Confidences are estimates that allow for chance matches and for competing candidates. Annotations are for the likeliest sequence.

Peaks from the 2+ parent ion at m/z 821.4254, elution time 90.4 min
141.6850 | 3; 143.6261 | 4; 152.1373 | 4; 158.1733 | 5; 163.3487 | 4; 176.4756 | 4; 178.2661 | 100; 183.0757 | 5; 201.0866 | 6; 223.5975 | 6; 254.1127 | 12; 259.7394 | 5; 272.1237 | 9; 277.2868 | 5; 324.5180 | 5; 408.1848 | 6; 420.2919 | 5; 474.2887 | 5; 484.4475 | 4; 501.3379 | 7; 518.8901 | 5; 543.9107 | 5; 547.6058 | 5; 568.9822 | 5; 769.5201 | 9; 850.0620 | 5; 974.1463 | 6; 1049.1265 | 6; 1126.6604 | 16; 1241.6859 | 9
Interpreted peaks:
501.3379 → y4
1126.6604 → y9
1241.6859 → y10
201.0866 → b2
272.1237 → b3
183.0757 → b2-H2O
254.1127 → b3-H2O
First choice: [Acetyl]-GTAEDPTWLQLLQK
Probability correct: 90%
PTMs: acetylation on the N-terminus | Precursor mass error: -2.9 ppm | Bond coverage: 5 of 13 | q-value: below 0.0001 | From protein: G protein regulated inducer of neurite outgrowth 1 (GPRIN1, A0A096NAL5) | Position in protein: 2-15 | Stretches of unproven order: G1-T2, P6-Q10, L11-K14

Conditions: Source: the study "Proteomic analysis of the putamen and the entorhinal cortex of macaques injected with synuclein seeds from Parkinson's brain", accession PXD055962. Baboons were injected in the striatum with small or large alpha-synuclein proteopathic seeds purified from Parkinson's disease brains to study prion-like spreading in primates. Proteomics of the putamen (local) and entorhinal cortex (distant) was performed to assess temporal and spatial responses to seed injection. Experimental condition: organism: Papio (baboon). Digestion enzyme: trypsin. Instrument: Orbitrap Fusion Lumos (fragmentation by HCD).